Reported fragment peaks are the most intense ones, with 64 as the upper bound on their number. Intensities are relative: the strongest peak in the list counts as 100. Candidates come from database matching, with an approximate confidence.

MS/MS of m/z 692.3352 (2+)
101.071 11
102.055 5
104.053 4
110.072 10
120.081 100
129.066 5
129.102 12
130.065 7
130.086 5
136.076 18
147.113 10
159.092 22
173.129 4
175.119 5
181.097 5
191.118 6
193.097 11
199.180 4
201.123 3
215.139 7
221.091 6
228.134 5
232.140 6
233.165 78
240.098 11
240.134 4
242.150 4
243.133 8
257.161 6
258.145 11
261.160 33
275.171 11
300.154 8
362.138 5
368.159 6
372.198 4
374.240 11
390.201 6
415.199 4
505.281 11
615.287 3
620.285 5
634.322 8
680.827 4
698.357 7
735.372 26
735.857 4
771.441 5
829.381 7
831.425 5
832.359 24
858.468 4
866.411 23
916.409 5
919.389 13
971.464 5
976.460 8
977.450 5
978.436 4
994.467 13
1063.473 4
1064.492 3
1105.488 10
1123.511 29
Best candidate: FLEQMTEMVQK 0.99
Modified residues: none
Calculated monoisotopic mass: 1382.6574 Da
Mass error: -1.1 ppm
Explained intensity: 63%
Bonds covered: 9 of 10
Protein: Pyridoxal-dependent decarboxylase domain-containing protein 1 (NEMVEDRAFT_v1g222446, A7T539)
Position in protein: 244-254
Taxon: Nematostella vectensis
Measured neutral mass: 1382.656 Da
Order not fixed by the main ion series: F1-L2
Fragment annotation:
| m/z | ion |
|---|---|
| 101.071 | Q immonium |
| 102.055 | E immonium |
| 104.053 | M immonium |
| 120.081 | F immonium |
| 129.102 | y1-H2O |
| 130.086 | y1-NH3 |
| 147.113 | y1 |
| 215.139 | LE-CO internal |
| 228.134 | VQ internal |
| 233.165 | a2 |
| 243.133 | LE internal |
| 257.161 | y2-H2O |
| 258.145 | y2-NH3 |
| 261.160 | b2 |
| 275.171 | y2 |
| 362.138 | MTE internal |
| 374.240 | y3 |
| 390.201 | b3 |
| 505.281 | y4 |
| 634.322 | y5 |
| 735.372 | y6 |
| 866.411 | y7 |
| 976.460 | y8-H2O |
| 977.450 | y8-NH3 |
| 994.467 | y8 |
| 1123.511 | y9 |

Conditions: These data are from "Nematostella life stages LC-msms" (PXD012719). Sample organism: Nematostella vectensis. The digest was prepared with trypsin. Run on Q Exactive. The peak lists were processed by MaxQuant, which moves fragments of known charge to their 1+ m/z.